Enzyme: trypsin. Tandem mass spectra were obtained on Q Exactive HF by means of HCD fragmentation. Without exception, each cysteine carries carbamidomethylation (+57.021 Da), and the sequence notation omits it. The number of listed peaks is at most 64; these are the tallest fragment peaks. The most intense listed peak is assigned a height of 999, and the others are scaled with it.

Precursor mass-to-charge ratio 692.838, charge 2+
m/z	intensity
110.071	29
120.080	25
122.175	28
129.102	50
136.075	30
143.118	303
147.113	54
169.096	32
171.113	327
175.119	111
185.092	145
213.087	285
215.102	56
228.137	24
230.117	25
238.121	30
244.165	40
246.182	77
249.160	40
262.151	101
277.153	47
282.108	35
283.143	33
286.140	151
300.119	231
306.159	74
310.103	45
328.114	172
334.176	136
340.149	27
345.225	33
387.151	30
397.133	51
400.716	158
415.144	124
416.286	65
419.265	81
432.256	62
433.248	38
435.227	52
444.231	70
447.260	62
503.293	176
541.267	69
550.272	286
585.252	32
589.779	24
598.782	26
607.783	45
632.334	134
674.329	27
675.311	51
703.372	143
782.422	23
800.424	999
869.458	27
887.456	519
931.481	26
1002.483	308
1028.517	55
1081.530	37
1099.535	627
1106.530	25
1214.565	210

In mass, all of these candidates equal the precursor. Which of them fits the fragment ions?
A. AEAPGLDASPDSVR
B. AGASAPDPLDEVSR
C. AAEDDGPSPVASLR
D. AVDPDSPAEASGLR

Choice D (AVDPDSPAEASGLR). Ion types: b and y; matched: 1 for A, 2 for B, 2 for C and 18 for D.

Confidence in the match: confident
Interpreted peaks: y8 800.424 | y11 1099.535 | y9 887.456 | b2 171.113 | y10 1002.483 | a2 143.118 | y11(2+) 550.272 | internal DP 213.087 | internal PDS 300.119 | y12 1214.565 | y5 503.293 | internal DPD 328.114 | y8(2+) 400.716 | b3 286.140 | internal SP 185.092 | y7 703.372 | y6 632.334 | internal DPDS 415.144 | y1 175.119 | y9(2+) 444.231 | y11-H2O(2+) 541.267 | y4 432.256 | internal VD 215.102 | y9-H2O(2+) 435.227 | y12(2+) 607.783 | y11-H2O 1081.530 | internal PDS-H2O 282.108 | y3 345.225 | b6 585.252 | internal PA 169.096 | y12-H2O(2+) 598.782 | y8-H2O 782.422